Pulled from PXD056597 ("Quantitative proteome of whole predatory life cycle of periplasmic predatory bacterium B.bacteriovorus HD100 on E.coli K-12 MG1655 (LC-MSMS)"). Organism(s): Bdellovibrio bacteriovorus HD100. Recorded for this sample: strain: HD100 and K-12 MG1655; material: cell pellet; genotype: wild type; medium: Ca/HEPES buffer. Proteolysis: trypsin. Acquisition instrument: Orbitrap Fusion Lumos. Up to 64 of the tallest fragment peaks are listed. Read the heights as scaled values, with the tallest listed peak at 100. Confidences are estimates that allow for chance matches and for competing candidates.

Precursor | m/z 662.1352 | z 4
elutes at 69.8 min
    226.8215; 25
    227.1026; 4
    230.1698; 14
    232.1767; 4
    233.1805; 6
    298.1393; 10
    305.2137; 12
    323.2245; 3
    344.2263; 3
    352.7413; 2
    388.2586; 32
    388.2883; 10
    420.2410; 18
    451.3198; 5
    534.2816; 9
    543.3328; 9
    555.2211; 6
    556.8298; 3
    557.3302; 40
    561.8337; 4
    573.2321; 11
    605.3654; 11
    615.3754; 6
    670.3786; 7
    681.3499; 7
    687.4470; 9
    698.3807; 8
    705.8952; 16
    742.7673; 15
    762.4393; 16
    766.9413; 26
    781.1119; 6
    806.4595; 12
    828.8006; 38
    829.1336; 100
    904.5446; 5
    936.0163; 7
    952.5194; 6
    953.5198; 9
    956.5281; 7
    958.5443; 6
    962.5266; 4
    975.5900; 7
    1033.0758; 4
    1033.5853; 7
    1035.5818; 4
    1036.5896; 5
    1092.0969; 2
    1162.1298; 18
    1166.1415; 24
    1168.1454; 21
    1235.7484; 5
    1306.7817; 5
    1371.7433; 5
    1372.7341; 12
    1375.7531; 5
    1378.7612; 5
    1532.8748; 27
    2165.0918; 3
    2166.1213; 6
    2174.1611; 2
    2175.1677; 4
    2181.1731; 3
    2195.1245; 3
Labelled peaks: {"y3^2 +PK(tmtpro)R": 352.74, "y4^2 +A": 388.26, "y5 +E": 904.54, "y6 +A": 975.59, "y7^2 +F": 561.83, "y8 +I": 1235.75, "y9 +A": 1306.78, "y11 +PE": 1532.87, "y11^2": 766.94, "y14^3 +NFK(tmtpro)": 742.77, "b1 +(tmtpro)-D": 420.24, "b2 +N": 534.28, "b3 +F": 681.35, "b4^2 +K(tmtpro)": 557.33, "b6^2 +PE": 670.38, "b7^2 +A": 705.90, "b8^2 +I": 762.44, "b11^2 +FAE": 936.02, "y3-17": 687.45, "y3-17^2": 344.23, "b12-18^2": 962.53, "int PEA": 298.14, "cleaved tag": 305.21}
Proposed peptides: {"(tmtpro)-DNFK(tmtpro)PEAIFAEAPK(tmtpro)R": 0.99}
Elemental formula: C103[13C]21H196N24[15N]6O32
Precursor error: -1.6 ppm
Bond coverage: 11 of 14
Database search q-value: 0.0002
Taxon: Bdellovibrio bacteriovorus
Neutral mass: 2644.512 Da
Order taken from the database: P5-E6, P13-R15